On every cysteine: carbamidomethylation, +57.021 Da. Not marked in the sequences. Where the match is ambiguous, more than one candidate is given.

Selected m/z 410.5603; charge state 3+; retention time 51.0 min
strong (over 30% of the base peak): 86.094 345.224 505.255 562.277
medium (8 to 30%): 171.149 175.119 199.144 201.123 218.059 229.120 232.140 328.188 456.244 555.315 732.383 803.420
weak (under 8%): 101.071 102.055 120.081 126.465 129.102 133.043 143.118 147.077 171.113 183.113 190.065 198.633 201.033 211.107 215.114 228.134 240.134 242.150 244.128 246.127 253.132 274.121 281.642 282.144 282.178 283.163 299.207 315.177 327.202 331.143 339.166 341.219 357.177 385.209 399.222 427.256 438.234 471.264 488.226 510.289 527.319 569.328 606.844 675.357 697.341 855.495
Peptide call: VVEVAGLGCIGR
Confidence in the match: 99%
Mods: only the fixed ones
Formula: C52H92N16O16S
Cleavages seen: 10 of 11
Annotation: Imm-L/I at 86.09, Imm-E at 102.06, Imm-C(cam) at 133.04, VA-28 internal at 143.12, VA internal at 171.11, a2 at 171.15, y1 at 175.12, GC-28 internal at 190.07, b2 at 199.14, VE-28 internal at 201.12, VE-18 internal at 211.11, y2-17 at 215.11, GC internal at 218.06, VAG internal at 228.13, VE internal at 229.12, y2 at 232.14, AGL internal at 242.15, CI-28 internal at 246.13, y4^2 at 253.13, CI internal at 274.12, y5^2 at 281.64, b3 at 328.19, LGC internal at 331.14, VAGL internal at 341.22, y3 at 345.22, EVAG internal at 357.18, VEVA internal at 399.22, b4 at 427.26, y4-17 at 488.23, y4 at 505.26, a6 at 527.32, b6 at 555.32, y5 at 562.28, y6 at 675.36, y7 at 732.38, y8 at 803.42

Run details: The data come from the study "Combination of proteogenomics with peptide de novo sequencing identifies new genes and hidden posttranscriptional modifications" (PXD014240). Sampled organism(s): Sordaria macrospora. Sample conditions: strain: R19027 (wild type); genotype: wild type; genome: PRJNA391581; material: mycelium; time: 7 days; medium: BMM liquid medium; method: trypsin digestion, pH 8. Protein digestion was performed with trypsin.